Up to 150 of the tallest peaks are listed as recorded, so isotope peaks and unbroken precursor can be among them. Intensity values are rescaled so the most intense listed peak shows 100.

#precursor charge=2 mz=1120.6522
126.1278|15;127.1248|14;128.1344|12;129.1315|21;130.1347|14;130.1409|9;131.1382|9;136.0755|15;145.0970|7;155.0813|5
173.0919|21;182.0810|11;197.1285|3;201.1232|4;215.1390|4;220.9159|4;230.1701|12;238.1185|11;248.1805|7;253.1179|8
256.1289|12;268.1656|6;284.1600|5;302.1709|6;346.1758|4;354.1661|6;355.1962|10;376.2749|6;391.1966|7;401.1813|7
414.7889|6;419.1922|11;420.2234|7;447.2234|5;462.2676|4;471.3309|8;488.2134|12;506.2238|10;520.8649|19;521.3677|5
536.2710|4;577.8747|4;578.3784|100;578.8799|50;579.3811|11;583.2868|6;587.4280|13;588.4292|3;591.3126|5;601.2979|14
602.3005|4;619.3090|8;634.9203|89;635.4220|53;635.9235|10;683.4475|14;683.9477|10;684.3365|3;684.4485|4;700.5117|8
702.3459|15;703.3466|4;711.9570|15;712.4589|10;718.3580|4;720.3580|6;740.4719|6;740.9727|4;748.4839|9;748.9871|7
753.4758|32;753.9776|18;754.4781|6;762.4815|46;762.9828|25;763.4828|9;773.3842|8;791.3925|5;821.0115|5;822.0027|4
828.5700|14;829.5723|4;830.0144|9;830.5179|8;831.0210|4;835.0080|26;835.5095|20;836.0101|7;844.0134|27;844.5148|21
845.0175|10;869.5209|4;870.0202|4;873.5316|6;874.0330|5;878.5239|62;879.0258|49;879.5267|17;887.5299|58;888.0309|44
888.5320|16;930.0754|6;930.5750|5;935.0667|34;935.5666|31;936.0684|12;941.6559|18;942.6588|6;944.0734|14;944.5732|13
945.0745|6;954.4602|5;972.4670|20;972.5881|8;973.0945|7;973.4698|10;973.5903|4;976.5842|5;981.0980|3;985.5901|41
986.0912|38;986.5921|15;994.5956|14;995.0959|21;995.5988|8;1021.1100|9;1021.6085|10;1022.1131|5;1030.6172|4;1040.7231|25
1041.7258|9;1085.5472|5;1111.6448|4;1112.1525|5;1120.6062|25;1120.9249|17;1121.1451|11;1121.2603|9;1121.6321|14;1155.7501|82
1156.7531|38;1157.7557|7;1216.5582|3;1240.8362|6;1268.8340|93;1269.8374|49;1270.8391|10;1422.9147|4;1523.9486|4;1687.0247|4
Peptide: [TMT6plex]-K[TMT6plex]LQLVDLPGTYSLTAY
ID confidence: very strong, 99%
Modifications: a TMT 6/10/11-plex tag on the N-terminus and a TMT 6/10/11-plex tag on K1; Monoisotopic mass: 2239.2870 Da; Mass error: +1.3 ppm; Bonds covered: 15 of 15; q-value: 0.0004; Source protein: Ferrous iron transport protein B (feoB, A0ABX6NGD5); Position in protein: 52-67; Taxon: Oceanidesulfovibrio marinus; Neutral mass: 2239.290 Da; Stretches of unproven order: none
Assignments: 126.1278 [tag reporter], 127.1248 [tag reporter], 128.1344 [tag reporter], 129.1315 [tag reporter], 130.1347 [tag reporter], 130.1409 [tag reporter], 131.1382 [tag reporter], 136.0755 [immonium Y], 145.0970 [TA-CO internal], 155.0813 [PG internal], 173.0919 [TA internal], 182.0810 [y1], 197.1285 [LT-H2O internal], 201.1232 [SL internal], 215.1390 [LT internal], 230.1701 [tag ion], 238.1185 [PGT-H2O internal], 253.1179 [y2], 256.1289 [PGT internal], 268.1656 [LPG internal], 284.1600 [SLT-H2O internal], 302.1709 [SLT internal], 354.1661 [y3], 419.1922 [PGTY internal], 506.2238 [PGTYS internal], 536.2710 [y5-H2O], 587.4280 [b1], 588.4292 [b1 13C], 619.3090 [PGTYSL internal], 683.4475 [b8++], 683.9477 [b8++ 13C], 684.4485 [b8++ 13C2], 700.5117 [b2], 711.9570 [b9++], 712.4589 [b9++ 13C], 753.4758 [b10-H2O++], 753.9776 [b10-H2O++ 13C], 754.4781 [b10-H2O++ 13C2], 762.4815 [b10++], 762.9828 [b10++ 13C], 763.4828 [b10++ 13C2], 828.5700 [b3], 829.5723 [b3 13C], 835.0080 [b11-H2O++], 835.5095 [b11-H2O++ 13C], 836.0101 [b11-H2O++ 13C2], 844.0134 [b11++], 844.5148 [b11++ 13C], 845.0175 [b11++ 13C2], 878.5239 [b12-H2O++], 879.0258 [b12-H2O++ 13C], 879.5267 [b12-H2O++ 13C2], 887.5299 [b12++], 888.0309 [b12++ 13C], 888.5320 [b12++ 13C2], 935.0667 [b13-H2O++], 935.5666 [b13-H2O++ 13C], 936.0684 [b13-H2O++ 13C2], 941.6559 [b4], 942.6588 [b4 13C], 944.0734 [b13++], 944.5732 [b13++ 13C], 945.0745 [b13++ 13C2], 954.4602 [y9-H2O], 972.4670 [y9], 973.4698 [y9 13C], 985.5901 [b14-H2O++], 986.0912 [b14-H2O++ 13C], 986.5921 [b14-H2O++ 13C2], 994.5956 [b14++], 995.0959 [b14++ 13C], 995.5988 [b14++ 13C2], 1021.1100 [b15-H2O++], 1021.6085 [b15-H2O++ 13C], 1022.1131 [b15-H2O++ 13C2], 1040.7231 [b5], 1041.7258 [b5 13C], 1085.5472 [y10], 1111.6448 [parent-H2O++], 1112.1525 [parent-H2O++ 13C], 1155.7501 [b6], 1156.7531 [b6 13C], 1157.7557 [b6 13C2], 1240.8362 [a7], 1268.8340 [b7], 1269.8374 [b7 13C], 1270.8391 [b7 13C2], 1422.9147 [b9], 1523.9486 [b10], 1687.0247 [b11]

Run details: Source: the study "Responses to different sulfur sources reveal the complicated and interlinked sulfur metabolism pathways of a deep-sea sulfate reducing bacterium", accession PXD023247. Sample origin: Oceanidesulfovibrio marinus. Recorded for this sample: run type: fraction series; strain: CS1; material: cells. The protease here was trypsin. Fragmentation by HCD; spectra measured on Q Exactive Plus.